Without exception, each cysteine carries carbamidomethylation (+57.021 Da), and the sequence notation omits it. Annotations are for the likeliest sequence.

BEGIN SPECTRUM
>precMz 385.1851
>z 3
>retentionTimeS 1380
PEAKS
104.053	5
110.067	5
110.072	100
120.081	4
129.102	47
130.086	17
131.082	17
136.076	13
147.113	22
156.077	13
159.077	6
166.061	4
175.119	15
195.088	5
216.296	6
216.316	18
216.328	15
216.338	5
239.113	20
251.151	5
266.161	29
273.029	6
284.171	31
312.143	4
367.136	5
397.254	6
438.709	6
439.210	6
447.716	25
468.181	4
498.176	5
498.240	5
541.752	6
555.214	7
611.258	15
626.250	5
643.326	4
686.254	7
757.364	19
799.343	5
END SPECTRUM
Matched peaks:
147.113 y1
284.171 y2
397.254 y3
643.326 y5
757.364 y6
447.716 y7^2
498.240 y8^2
541.752 y9^2
159.077 b2
626.250 b6
129.102 y1-H2O
130.086 y1-NH3
266.161 y2-H2O
438.709 y7-H2O^2
131.082 a2
239.113 int. TH
251.151 int. IH
367.136 int. HND
468.181 int. THND
498.176 int. HNDM
104.053 imm(M)
110.072 imm(H)
439.210 y7-H2O^2+i
Top candidate: ASTHNDMIHK
Reliability: 0.99
Mods: none; Molecular formula: C47H76N16O16S; Calculated monoisotopic mass: 1152.5346 Da; Precursor mass error: -1.0 ppm; Share of listed intensity explained: 73%; Measured neutral mass: 1152.533 Da

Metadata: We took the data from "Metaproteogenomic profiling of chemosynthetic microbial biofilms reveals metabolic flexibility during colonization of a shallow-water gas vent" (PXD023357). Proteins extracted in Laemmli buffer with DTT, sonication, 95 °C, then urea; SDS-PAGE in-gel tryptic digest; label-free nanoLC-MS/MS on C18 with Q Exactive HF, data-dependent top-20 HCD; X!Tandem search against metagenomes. The sample: organism: microbial mat metagenome (Epsilon- and Gammaproteobacteria); material: filamentous microbial biofilm; setting: shallow-water marine gas vent, about 3 m depth; extract: total protein, Laemmli buffer and urea, in-gel trypsin digest; method: label-free nanoLC-MS/MS, C18, Q Exactive HF, data-dependent acquisition. Protein cleavage by trypsin.